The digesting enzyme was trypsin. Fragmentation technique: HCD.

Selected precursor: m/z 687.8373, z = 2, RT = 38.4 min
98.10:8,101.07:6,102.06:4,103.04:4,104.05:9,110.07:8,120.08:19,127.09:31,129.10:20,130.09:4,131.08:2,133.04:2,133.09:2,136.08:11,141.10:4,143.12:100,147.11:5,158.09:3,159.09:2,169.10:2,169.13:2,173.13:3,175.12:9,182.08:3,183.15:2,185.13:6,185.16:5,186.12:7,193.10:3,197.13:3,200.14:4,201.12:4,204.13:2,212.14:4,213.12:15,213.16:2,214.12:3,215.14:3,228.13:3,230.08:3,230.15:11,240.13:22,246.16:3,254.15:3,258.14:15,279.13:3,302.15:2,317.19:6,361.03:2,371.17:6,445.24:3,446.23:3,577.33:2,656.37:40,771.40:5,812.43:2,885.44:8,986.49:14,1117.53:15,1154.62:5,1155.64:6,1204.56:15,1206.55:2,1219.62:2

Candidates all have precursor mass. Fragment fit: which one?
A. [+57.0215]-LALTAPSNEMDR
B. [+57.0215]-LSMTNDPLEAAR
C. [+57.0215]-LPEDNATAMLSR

Best fit: B

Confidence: probable, 85%
Fragment annotation: 102.06 (E immonium); 104.05 (M immonium); 143.12 (a1); 158.09 (y1-NH3); 175.12 (y1); 230.08 (int ND); 230.15 (a2); 240.13 (b2-H2O); 246.16 (y2); 258.14 (b2); 317.19 (y3); 371.17 (b3-H2O); 446.23 (y4); 656.37 (y6); 771.40 (y7); 885.44 (y8); 986.49 (y9); 1117.53 (y10); 1204.56 (y11)